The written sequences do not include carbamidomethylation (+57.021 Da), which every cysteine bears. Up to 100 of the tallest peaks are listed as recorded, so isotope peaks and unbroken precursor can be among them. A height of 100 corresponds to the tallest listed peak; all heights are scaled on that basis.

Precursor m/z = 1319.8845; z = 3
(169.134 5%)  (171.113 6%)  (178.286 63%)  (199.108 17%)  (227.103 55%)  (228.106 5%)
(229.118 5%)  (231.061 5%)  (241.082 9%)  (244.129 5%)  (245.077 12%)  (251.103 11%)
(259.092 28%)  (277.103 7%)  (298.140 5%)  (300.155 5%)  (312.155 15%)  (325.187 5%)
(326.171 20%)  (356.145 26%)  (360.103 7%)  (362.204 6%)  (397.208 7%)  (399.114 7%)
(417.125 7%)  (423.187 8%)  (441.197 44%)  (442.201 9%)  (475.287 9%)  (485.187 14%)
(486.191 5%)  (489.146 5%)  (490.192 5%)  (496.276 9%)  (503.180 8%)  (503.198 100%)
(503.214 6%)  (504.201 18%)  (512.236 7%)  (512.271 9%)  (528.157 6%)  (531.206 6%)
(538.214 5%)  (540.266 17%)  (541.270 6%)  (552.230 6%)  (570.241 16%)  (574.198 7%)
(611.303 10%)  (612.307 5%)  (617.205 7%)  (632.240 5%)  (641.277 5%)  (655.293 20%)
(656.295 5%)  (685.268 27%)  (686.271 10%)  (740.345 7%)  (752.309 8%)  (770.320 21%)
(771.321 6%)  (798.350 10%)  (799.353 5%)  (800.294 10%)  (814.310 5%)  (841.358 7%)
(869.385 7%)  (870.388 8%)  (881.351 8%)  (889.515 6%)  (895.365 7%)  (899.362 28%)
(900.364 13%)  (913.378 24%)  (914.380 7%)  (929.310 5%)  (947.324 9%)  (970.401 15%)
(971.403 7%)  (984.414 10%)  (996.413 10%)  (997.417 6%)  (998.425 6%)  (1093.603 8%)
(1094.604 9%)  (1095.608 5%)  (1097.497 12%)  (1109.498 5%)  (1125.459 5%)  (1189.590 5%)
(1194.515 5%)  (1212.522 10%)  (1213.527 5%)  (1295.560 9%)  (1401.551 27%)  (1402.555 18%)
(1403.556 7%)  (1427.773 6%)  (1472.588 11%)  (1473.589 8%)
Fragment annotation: 503.20 = y4, 441.20 = EPVD internal, 259.09 = y2-H2O, 685.27 = PVDEED internal, 1401.55 = y12, 356.15 = EPE internal, 326.17 = EPV internal, 655.29 = PEVDVD internal, 504.20 = y4 13C, 1402.56 = y12 13C, 540.27 = PEVDV internal, 570.24 = PVDEE internal, 312.16 = PVD internal, 485.19 = y4-H2O, 1097.50 = b10, 1472.59 = y13, 686.27 = PVDEED internal 13C, 611.30 = b6, 984.41 = b9, 1212.52 = b11, 496.28 = b5, 1295.56 = b12-H2O, 442.20 = EPVD internal 13C, 1473.59 = y13 13C, 870.39 = b8 13C, 1403.56 = y12 13C2, 397.21 = b4, 869.39 = b8, 417.13 = EGDD internal, 740.35 = b7, 277.10 = y2, 360.10 = DDE internal, 171.11 = b2, 541.27 = PEVDV internal 13C, 1213.53 = b11 13C, 300.16 = b3, 1194.52 = b11-H2O, 656.30 = PEVDVD internal 13C, 486.19 = y4-H2O 13C, 632.24 = y5, 298.14 = AEP internal, 612.31 = b6 13C, 489.15 = DEED internal
Interpretation: VAEPVDEEDLDTIDGSAAEGDDEIAPEVDVDDEPEEE
Confidence in the match: 90%
Modified residues: none; Elemental formula: C162H245N37O78; Monoisotopic mass: 3956.6342 Da; Matched intensity: 52%; Bonds covered: 15 of 36; Taxon: Escherichia coli; Observed mass: 3956.632 Da

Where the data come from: In terms of species, the sample is from Escherichia coli. Experimental condition: run type: fraction series; strain: K12; material: affinity pull-down eluate from cell lysate; genotype: SPA-tagged nusG; treatment: anti-FLAG pull-down, bait NusG; extract: sulfo-SDA crosslinked tryptic peptides, peptide size exclusion fraction; fraction: SEC fraction 06. Proteolytic enzyme: trypsin. MS/MS acquired on Orbitrap Fusion Lumos.